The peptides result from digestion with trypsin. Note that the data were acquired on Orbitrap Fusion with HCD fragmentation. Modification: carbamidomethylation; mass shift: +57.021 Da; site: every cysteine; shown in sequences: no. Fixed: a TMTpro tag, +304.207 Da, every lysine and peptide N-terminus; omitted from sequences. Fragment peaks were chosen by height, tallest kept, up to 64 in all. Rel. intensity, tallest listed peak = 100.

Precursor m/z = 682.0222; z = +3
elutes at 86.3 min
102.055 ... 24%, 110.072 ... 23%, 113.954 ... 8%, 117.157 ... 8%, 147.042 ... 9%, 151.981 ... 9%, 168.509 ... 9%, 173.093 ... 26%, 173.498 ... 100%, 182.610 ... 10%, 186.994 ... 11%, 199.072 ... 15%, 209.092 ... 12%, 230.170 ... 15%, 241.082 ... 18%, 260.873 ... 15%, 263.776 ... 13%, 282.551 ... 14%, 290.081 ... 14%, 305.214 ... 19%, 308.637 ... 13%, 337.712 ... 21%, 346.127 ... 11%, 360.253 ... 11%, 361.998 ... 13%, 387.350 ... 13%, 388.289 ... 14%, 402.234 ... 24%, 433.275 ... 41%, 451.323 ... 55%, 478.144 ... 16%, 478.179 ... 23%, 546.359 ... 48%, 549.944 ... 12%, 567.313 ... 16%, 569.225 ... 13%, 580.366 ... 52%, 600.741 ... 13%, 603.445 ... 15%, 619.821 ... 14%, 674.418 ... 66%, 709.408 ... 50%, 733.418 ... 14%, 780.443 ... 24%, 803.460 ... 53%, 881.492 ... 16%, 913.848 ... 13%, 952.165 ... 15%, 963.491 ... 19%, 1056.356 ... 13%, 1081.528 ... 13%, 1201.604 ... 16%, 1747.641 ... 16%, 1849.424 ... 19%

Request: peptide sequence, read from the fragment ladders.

The precursor sits at m/z 682.0222 with charge 3+, so the neutral mass is 2043.045 Da.

The y ions, taken from the C-terminus, build up from water plus a proton (19.018):
y1 451.323: +432.305 = K(+304.21)
y2 580.366: +129.043 = E
y3 709.408: +129.042 = E
y4 780.443: +71.035 = A
y5 881.492: +101.049 = T
What is left from the last y ion to MH+: 1162.56 = a gap, left open

We read the b series from the N-terminus, starting from a proton (1.007):
b1 433.275: +432.268 = Q with the terminal +304.21
b2 546.359: +113.084 = L/I
b3 674.418: +128.059 = Q
b4 803.460: +129.042 = E
b5 963.491: +160.031 = C(+57.02)

b 963.491 plus y 881.492 differs from the neutral mass plus two protons by 200.08 = possibly A + E (order not shown)

Reading, N- to C-terminus: QLQEC{200.08}TAEEK (unresolved stretches are given as masses). Mass does not tell L from I, so L stands for either.

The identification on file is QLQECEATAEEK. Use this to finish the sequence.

200.08 Da is EA, whose residues add up to 200.080.
The peptide's calculated mass is 2043.044 Da.

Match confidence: secure
Ions assigned: 674.418 b3; 451.323 y1; 803.460 b4; 580.366 y2; 709.408 y3; 546.359 b2; 433.275 b1; 780.443 y4; 102.055 immonium E; 305.214 intact tag; 963.491 b5; 881.492 y5